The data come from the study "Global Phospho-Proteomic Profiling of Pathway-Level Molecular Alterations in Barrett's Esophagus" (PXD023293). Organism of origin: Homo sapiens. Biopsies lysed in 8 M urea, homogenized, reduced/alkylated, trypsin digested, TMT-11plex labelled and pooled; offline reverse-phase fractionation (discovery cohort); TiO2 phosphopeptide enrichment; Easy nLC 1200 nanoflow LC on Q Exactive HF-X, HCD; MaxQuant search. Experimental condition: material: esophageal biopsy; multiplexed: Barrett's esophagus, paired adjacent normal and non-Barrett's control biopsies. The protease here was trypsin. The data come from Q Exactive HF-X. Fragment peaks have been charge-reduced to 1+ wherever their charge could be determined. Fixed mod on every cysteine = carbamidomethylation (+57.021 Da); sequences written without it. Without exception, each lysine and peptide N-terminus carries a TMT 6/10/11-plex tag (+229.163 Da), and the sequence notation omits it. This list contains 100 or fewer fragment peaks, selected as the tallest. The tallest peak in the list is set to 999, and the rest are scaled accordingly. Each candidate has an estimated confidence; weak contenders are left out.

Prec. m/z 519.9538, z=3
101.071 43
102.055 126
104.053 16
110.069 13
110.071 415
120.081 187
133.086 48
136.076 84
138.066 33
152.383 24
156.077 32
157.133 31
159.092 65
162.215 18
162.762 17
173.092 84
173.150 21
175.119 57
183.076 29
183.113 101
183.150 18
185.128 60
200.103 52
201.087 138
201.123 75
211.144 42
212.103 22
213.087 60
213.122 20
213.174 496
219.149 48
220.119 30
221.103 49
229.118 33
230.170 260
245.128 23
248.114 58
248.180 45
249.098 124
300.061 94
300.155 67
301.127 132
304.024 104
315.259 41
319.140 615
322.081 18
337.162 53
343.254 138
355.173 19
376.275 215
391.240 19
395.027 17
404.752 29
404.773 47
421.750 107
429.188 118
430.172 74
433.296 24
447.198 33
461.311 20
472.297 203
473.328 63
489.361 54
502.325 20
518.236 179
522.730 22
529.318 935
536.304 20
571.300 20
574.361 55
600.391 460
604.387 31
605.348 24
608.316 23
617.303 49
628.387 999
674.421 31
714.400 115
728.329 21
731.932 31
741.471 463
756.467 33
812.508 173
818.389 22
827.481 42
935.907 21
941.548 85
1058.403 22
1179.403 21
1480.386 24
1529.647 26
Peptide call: LEGVLAEVAQHY
ID confidence: very high
Competing matches: n/a
Calculated monoisotopic mass: 1556.8401 Da
Mass error: -0.4 ppm
Backbone bonds with an ion: 10 of 11
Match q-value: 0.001
Protein: Ras GTPase-activating-like protein IQGAP1 (IQGAP1, P46940)
Protein's organism: Homo sapiens
Termini: one end was not made by the enzyme
Residues whose order the peaks leave open: H11-Y12
Assignments: 101.071 = Q immonium; 102.055 = E immonium; 110.071 = H immonium; 136.076 = Y immonium; 157.133 = internal-LA-CO; 173.092 = internal-AE-CO; 183.076 = internal-AE-H2O; 185.128 = internal-LA; 200.103 = internal-AQ; 201.087 = internal-AE; 201.123 = internal-EV-CO; 229.118 = internal-EV; 230.170 = tag ion; 300.155 = internal-AEV; 301.127 = y2-H2O; 315.259 = a1; 319.140 = y2; 337.162 = internal-AQH; 343.254 = b1; 429.188 = y3-H2O; 430.172 = y3-NH3; 447.198 = y3; 472.297 = b2; 518.236 = y4; 529.318 = b3; 600.391 = a4; 617.303 = y5; 628.387 = b4; 728.329 = y6-H2O; 741.471 = b5; 812.508 = b6; 941.548 = b7